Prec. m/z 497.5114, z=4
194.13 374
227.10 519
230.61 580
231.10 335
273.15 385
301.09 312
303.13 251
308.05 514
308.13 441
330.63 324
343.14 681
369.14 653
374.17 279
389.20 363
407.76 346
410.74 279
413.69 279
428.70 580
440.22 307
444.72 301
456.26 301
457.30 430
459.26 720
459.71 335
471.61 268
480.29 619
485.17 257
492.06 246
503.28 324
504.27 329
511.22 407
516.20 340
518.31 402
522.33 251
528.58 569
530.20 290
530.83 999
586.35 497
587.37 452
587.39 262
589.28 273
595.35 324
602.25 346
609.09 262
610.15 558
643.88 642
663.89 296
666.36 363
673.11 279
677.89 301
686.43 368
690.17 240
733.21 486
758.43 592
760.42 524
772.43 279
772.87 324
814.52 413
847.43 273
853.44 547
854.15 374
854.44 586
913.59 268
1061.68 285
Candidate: EEQENAPEFVKVKGNLR
Estimated confidence: 99%
Modified residues: none
Elemental formula: C86H139N25O29
Intensity explained: 28%
Protein's organism: Mus musculus
Measured neutral mass: 1986.016 Da
Order not shown by the fragments: E1-E4, N5-A6, G14-R17
Ions assigned: 231.10 is a2; 369.14 is b3-H2O; 374.17 is int. PEF; 407.76 is y7++; 457.30 is y8++; 459.26 is y4; 516.20 is b4; 530.83 is y9++; 586.35 is y10-H2O++; 587.37 is y5; 595.35 is y10++; 643.88 is y11++; 686.43 is y6; 814.52 is y7; 913.59 is y8

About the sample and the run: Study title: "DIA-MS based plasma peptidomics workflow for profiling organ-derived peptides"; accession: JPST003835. The sample was sourced from Mus musculus. Sample conditions: material: kidney; extract: endogenous peptide extract. Take into account that no protease digestion was applied to these peptides. Measured on timsTOF HT.